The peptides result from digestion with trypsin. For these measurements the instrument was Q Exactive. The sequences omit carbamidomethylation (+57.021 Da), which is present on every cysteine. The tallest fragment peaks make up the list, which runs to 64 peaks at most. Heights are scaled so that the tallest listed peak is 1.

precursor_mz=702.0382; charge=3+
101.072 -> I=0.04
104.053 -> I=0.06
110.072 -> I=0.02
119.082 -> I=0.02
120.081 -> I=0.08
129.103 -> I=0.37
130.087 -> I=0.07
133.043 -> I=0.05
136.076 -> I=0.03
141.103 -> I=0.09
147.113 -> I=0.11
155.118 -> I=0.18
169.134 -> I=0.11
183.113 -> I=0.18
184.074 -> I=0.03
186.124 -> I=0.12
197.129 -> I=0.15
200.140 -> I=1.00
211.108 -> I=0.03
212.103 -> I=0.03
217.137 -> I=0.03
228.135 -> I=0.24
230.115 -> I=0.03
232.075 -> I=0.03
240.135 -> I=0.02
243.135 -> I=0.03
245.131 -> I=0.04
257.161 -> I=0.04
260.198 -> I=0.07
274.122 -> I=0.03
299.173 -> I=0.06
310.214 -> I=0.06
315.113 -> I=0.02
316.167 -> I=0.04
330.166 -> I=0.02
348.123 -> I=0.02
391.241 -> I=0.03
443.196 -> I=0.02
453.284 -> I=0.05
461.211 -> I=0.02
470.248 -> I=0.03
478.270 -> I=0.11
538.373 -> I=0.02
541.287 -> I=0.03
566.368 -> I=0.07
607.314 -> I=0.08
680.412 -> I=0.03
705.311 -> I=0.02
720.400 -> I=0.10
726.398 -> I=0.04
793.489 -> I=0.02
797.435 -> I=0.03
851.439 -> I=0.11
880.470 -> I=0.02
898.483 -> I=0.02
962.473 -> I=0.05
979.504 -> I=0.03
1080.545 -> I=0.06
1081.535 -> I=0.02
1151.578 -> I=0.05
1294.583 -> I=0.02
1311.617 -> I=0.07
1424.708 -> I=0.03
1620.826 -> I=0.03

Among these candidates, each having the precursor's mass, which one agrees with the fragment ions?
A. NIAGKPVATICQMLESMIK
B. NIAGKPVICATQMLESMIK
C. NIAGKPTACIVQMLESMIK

Select B (NIAGKPVICATQMLESMIK). Series b and y, matched ions: 13 for A, 17 for B and 11 for C.

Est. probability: 99%
Peak annotations: y1+ (147.113); y2+ (260.198); y3+ (391.241); y4+ (478.270); y5+ (607.314); y6+ (720.400); y7+ (851.439); y8+ (979.504); y9+ (1080.545); y10+ (1151.578); y11+ (1311.617); y12+ (1424.708); y14+ (1620.826); b2+ (228.135); b3+ (299.173); b7+ (680.412); b8+ (793.489); y1-H2O+ (129.103); y1-NH3+ (130.087); y8-NH3+ (962.473); y11-NH3+ (1294.583); b2-NH3+ (211.108); a2+ (200.140); internal PV-CO (169.134); internal GK (186.124); internal PV (197.129); internal TQ-H2O (212.103); internal ML-CO (217.137); internal TQ (230.115); internal CA (232.075); internal LE (243.135); internal ML (245.131); internal AGK (257.161); internal IC (274.122); internal PVI (310.214); internal LES (330.166); internal ESM (348.123); internal MLES (461.211); internal PVIC (470.248); Imm-Q (101.072); Imm-M (104.053); Imm-C(cam) (133.043)